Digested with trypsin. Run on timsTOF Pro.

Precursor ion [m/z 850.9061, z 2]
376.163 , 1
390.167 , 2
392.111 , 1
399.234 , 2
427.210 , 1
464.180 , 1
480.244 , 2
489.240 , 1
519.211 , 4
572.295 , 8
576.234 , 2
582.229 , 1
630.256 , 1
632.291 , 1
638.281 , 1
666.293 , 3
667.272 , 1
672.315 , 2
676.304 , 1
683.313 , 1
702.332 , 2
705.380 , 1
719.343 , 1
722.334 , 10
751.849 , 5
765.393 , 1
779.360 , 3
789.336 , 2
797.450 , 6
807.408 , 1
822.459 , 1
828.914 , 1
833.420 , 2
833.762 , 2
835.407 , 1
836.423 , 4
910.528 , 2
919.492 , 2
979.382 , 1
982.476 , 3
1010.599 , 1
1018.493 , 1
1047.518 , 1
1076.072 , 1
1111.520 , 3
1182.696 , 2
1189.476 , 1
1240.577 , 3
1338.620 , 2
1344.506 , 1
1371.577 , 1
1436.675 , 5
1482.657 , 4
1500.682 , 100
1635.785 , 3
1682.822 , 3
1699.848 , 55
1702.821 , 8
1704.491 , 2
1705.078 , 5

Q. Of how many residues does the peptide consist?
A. The peptide is 14 residues long.

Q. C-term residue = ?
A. K, lysine.

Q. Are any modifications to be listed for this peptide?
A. Yes, it carries oxidation on M13.

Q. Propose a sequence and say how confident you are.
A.
1) SIPYEEFLGQGWM[+15.9949]K, 99%

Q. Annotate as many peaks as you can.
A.
int(PYE) 390.167
int(PYEE) 519.211
y(11)++ 702.332
y(6) 722.334
int(PYEEFL) 779.360
y(7) 835.407
y(8) 982.476
b(9)-H2O 1018.493
y(9) 1111.520
y(10) 1240.577
y(12)-CH4SO 1436.675
y(12)-H2O 1482.657
y(12) 1500.682

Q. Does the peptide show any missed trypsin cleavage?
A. It has none.

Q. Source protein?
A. Ras-specific guanine nucleotide-releasing factor 2 (Rasgrf2, P70392), residues 972 to 985.

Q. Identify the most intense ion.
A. The ion y(12) gives the peak at m/z 1500.682; it corresponds to the last 12 residues (PYEEFLGQGWMK), charge 1+.

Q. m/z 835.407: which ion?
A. It is y(7) at m/z 835.407: the last 7 residues (LGQGWMK), charge 1+.